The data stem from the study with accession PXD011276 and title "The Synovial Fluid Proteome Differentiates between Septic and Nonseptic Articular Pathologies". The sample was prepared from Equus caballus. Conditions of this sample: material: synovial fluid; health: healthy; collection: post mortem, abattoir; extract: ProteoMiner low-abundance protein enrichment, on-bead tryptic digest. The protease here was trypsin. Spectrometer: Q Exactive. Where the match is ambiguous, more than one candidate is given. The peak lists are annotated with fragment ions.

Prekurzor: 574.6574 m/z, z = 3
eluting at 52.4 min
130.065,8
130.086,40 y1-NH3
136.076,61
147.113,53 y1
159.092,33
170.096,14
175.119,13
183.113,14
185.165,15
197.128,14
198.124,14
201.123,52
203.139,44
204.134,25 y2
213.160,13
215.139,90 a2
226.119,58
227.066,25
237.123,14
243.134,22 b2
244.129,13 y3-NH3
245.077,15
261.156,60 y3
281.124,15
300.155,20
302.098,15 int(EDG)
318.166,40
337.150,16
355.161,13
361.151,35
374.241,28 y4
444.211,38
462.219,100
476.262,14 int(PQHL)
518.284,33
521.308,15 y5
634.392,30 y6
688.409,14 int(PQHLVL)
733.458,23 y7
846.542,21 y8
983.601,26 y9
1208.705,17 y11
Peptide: IEDGVPQHLVLFLGGK
Estimated probability: 0.99
Mods: none
Explained intensity: 42%
Backbone bonds with an ion: 11 of 15
Protein: Collagen alpha-3(VI) chain (COL6A3, A0A5F5PTP6)
Residues: 1642-1657
Organism: Equus caballus